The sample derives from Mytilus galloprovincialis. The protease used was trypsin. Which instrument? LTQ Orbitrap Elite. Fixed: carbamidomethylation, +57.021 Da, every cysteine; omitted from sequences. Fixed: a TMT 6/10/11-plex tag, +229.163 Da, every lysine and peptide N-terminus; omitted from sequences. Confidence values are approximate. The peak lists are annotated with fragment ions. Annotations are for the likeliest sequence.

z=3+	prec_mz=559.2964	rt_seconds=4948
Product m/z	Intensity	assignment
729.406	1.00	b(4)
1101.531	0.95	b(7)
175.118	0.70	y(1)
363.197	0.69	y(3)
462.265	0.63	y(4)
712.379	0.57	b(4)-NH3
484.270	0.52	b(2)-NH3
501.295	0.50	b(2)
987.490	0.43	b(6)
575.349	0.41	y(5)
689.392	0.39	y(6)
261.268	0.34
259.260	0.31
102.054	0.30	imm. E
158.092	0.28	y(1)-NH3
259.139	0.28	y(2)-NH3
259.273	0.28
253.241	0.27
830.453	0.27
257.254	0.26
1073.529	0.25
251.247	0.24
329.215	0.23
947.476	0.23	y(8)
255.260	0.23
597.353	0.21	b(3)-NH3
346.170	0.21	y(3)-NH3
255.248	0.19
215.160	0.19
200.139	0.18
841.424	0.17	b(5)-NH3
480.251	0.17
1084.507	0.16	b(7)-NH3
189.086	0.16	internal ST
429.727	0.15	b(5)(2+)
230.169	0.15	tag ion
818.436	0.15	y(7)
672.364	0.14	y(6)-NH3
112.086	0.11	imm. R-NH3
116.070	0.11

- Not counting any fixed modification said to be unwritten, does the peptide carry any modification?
  Modifications to report: none.

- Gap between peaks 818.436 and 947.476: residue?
  For a gap of 129.040, the match is glutamate (E), with residue mass 129.043.

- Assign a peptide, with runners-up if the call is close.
  RDIDEENLVSTR, confident, 99%

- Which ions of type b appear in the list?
  b2, b4, b5, b6 and b7.

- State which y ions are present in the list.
  y1, y3, y4, y5, y6, y7 and y8.